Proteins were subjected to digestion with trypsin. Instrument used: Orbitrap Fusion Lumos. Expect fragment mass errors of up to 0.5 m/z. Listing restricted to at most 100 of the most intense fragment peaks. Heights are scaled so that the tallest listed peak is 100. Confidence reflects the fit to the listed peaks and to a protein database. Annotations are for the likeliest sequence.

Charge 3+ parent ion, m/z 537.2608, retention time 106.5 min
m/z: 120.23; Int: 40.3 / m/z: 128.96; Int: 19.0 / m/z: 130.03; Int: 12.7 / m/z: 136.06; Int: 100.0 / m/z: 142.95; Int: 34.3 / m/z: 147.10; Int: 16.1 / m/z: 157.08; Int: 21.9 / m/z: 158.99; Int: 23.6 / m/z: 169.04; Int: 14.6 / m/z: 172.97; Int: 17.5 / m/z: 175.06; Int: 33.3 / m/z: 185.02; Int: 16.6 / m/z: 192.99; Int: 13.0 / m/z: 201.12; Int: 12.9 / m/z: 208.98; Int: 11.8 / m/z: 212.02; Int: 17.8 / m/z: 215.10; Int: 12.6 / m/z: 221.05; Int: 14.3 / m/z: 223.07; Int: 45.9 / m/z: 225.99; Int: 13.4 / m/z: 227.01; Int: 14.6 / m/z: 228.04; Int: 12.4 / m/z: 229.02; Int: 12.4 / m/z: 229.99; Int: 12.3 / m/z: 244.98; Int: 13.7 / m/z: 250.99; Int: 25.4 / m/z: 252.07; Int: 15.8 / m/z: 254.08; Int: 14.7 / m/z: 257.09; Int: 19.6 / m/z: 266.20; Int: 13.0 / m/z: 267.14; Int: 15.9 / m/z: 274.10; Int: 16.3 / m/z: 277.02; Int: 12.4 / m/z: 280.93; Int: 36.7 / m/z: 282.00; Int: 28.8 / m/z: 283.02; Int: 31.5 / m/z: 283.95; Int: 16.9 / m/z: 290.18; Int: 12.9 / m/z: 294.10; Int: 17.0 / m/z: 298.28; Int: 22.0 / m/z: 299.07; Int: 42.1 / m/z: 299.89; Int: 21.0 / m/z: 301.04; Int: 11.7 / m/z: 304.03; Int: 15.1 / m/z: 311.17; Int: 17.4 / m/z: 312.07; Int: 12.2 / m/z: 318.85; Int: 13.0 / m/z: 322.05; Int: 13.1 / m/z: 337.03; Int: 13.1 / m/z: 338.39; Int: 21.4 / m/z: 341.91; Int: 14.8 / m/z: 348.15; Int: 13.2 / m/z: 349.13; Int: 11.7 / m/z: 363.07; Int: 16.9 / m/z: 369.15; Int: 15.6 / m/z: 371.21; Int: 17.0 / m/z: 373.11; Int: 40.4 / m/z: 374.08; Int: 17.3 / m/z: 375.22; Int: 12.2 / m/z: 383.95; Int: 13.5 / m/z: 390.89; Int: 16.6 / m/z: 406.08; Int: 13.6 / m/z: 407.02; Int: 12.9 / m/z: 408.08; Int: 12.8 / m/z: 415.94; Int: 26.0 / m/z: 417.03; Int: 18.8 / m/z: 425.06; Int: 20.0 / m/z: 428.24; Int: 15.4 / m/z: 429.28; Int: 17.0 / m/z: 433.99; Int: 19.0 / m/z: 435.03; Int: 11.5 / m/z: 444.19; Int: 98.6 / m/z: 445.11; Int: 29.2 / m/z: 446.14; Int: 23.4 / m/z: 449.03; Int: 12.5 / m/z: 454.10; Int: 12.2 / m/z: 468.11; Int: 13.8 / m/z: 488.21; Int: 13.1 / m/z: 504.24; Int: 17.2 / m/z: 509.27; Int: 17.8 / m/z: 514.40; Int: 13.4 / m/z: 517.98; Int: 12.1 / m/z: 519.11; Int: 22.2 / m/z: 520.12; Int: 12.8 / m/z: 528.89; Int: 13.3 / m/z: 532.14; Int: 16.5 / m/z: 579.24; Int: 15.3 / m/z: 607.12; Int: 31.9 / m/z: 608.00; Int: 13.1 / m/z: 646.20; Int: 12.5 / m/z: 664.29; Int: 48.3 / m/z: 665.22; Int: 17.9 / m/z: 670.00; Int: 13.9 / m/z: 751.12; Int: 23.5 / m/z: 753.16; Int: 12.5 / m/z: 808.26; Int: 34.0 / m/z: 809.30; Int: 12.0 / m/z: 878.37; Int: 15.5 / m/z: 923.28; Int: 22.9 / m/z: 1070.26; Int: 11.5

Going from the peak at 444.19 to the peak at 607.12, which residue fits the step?
A difference of 162.93 is observed; it matches tyrosine (Y), residue mass 163.06.

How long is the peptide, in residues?
It contains 15 residues.

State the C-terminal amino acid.
R, that is, arginine.

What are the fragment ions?
175.06  y1+ +R
274.10  y2+ +V
373.11  y3+ +V
444.19  y4+ +A
223.07  y4++
607.12  y5+ +Y
664.29  y6+ +G
808.26  y8+ +GS
923.28  y9+ +D
142.95  b2+ +AA
646.20  y6-H2O+
212.02  b3-H2O+
136.06  imm. Y
445.11  y4+ M+1
608.00  y5+ M+1
665.22  y6+ M+1
809.30  y8+ M+1

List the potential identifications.
AASYFFDGSGYAVVR
ID confidence: 99%